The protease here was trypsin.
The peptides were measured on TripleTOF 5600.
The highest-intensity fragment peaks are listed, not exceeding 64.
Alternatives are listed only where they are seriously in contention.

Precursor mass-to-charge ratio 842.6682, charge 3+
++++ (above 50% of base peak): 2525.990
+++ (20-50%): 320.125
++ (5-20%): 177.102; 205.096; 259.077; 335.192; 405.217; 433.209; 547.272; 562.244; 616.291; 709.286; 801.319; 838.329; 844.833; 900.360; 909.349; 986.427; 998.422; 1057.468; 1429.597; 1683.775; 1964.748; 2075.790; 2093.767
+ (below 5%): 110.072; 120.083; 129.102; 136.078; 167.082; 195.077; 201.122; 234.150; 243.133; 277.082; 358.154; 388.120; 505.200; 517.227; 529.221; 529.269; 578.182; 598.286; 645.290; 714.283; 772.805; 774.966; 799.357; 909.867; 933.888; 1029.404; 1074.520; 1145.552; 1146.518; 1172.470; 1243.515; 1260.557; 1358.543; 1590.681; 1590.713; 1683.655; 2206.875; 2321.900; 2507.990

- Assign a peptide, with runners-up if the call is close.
  GFDIEM(ox)ESGDADADAGSKS(ph)PDTSK
Chance of being right: 98%

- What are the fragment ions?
  * 335.192 = y3
* 547.272 = y5
* 714.283 = y6
* 986.427 = y9
* 1057.468 = y10
* 529.221 = y10^2
* 1172.470 = y11
* 1243.515 = y12
* 1358.543 = y13
* 1429.597 = y14
* 772.805 = y15^2
* 801.319 = y16^2
* 844.833 = y17^2
* 909.349 = y18^2
* 1964.748 = y19
* 2093.767 = y20
* 2206.875 = y21
* 2321.900 = y22
* 205.096 = b2
* 320.125 = b3
* 433.209 = b4
* 562.244 = b5
* 709.286 = b6
* 838.329 = b7
* 129.102 = y1-H2O
* 529.269 = y5-H2O
* 616.291 = y6-H3PO4
* 1074.520 = y11-H3PO4
* 1145.552 = y12-H3PO4
* 1260.557 = y13-H3PO4
* 1590.681 = y17-H3PO4
* 900.360 = y18-H2O^2
* 933.888 = y19-H3PO4^2
* 2075.790 = y20-H2O
* 998.422 = y20-H3PO4^2
* 645.290 = b6-CH4SO
* 177.102 = a2
* 2525.990 = parent
* 243.133 = internal IE
* 120.083 = F immonium

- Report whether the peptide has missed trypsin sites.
  The peptide has 1, after K18.

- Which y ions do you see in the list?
  y3, y5, y6, y9, y10, y11, y12, y13, y14, y15, y16, y17, y18, y19, y20, y21 and y22.